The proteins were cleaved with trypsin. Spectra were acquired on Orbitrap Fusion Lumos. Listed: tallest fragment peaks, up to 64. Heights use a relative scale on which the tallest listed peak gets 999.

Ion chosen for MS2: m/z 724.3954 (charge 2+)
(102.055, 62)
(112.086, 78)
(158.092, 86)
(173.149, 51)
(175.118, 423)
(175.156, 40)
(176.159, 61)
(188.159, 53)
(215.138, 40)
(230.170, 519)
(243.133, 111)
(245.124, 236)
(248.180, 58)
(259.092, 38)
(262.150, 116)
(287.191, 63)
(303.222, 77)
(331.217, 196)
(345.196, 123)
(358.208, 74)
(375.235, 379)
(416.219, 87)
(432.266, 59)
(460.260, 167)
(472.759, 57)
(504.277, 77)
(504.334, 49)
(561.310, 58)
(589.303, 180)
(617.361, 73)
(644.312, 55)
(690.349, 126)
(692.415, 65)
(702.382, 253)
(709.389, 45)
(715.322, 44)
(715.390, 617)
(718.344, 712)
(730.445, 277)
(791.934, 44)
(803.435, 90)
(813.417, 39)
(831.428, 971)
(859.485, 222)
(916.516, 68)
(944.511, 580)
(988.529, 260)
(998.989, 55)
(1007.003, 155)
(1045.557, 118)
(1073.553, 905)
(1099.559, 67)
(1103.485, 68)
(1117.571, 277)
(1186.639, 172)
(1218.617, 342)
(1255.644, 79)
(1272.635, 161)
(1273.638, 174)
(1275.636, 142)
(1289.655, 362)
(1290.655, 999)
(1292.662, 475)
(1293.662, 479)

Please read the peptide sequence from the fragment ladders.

The precursor appears at m/z 724.3954 with charge 2+; its neutral mass is 1446.776 Da.

y ions, from the C-terminus, starting at water plus a proton (19.018):
y1 175.118: +156.100 = R
y2 262.150: +87.032 = S
y3 375.235: +113.085 = L/I
y4 504.277: +129.042 = E
y5 617.361: +113.084 = L/I
y6 730.445: +113.084 = L/I
y7 859.485: +129.040 = E
y8 988.529: +129.044 = E
y9 1117.571: +129.042 = E
The gap from the last y ion to the whole peptide (MH+) is 330.21, which corresponds to T with the terminal +229.16

b fragments, read from the N-terminus, starting with one proton (1.007):
b1 331.217: +330.210 = T with the terminal +229.16
b2 460.260: +129.043 = E
b3 589.303: +129.043 = E
b4 718.344: +129.041 = E
b5 831.428: +113.084 = L/I
b6 944.511: +113.083 = L/I
b7 1073.553: +129.042 = E
b8 1186.639: +113.086 = L/I
Remaining mass between the last b ion and MH+ - H2O: 243.13 = a gap that could be R + S

The peptide [TMT6plex]-TEEELLEISR is the match, with a theoretical mass of 1446.777 Da. Telling L from I takes more than these masses.

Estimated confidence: confident, 99%
Matched peaks: {"102.055": "imm. E", "112.086": "imm. R-NH3", "158.092": "y1-NH3", "175.118": "y1", "215.138": "internal EL-CO", "230.170": "tag ion", "243.133": "internal EL", "245.124": "y2-NH3", "259.092": "internal EE", "262.150": "y2", "303.222": "a1", "331.217": "b1", "358.208": "y3-NH3", "375.235": "y3", "432.266": "a2", "460.260": "b2", "504.277": "y4", "561.310": "a3", "589.303": "b3", "617.361": "y5", "690.349": "a4", "715.390": "precursor-H2O++", "718.344": "b4", "730.445": "y6", "803.435": "a5", "813.417": "b5-H2O", "831.428": "b5", "859.485": "y7", "916.516": "a6", "944.511": "b6", "988.529": "y8", "1045.557": "a7", "1073.553": "b7", "1099.559": "y9-H2O", "1117.571": "y9", "1186.639": "b8"}